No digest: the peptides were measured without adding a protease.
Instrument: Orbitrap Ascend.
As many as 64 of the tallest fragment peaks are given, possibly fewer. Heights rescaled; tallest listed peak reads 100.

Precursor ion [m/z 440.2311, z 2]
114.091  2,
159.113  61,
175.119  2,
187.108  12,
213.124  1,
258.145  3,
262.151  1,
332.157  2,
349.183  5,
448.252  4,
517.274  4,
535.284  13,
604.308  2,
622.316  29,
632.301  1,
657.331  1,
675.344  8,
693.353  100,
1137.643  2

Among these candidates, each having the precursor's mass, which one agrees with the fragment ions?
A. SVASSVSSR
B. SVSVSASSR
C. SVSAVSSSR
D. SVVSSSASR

(A)
A count of matched b and y ions gives 9 for A, 5 for B, 6 for C and 4 for D.

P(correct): 0.99
Ions assigned:
m/z 175.119: y1+ +R
m/z 262.151: y2+ +S
m/z 349.183: y3+ +S
m/z 448.252: y4+ +V
m/z 535.284: y5+ +S
m/z 622.316: y6+ +S
m/z 693.353: y7+ +A
m/z 187.108: b2+ +SV
m/z 258.145: b3+ +A
m/z 332.157: y3-NH3+
m/z 517.274: y5-H2O+
m/z 604.308: y6-H2O+
m/z 675.344: y7-H2O+
m/z 159.113: a2+